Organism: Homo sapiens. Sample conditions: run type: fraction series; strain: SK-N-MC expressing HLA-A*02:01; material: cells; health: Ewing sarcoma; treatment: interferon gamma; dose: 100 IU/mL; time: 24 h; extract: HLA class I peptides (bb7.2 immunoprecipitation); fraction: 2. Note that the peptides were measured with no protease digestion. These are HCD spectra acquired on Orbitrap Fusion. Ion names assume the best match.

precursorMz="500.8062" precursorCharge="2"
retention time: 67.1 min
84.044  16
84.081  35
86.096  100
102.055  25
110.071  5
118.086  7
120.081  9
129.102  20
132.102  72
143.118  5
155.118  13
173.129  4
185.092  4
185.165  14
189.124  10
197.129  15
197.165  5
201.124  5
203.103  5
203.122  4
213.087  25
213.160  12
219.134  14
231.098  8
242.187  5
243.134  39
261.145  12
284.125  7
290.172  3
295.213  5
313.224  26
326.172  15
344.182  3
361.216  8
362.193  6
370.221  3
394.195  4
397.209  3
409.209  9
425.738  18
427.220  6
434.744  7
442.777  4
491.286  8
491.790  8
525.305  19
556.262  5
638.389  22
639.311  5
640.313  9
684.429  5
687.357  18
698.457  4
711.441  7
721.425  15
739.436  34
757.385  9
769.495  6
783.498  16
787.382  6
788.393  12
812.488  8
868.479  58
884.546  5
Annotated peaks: 132.102 = y1 +L, 189.124 = y2 +G, 290.172 = y3 +T, 242.187 = b2 +KL, 711.441 = b6, 812.488 = b7 +T, 84.044 = immonium E-H2O, 84.081 = immonium K-NH3, 86.096 = immonium L/I, 102.055 = immonium E
Putative peptide: KLVEQLTGL
Estimated confidence: leaning, 70%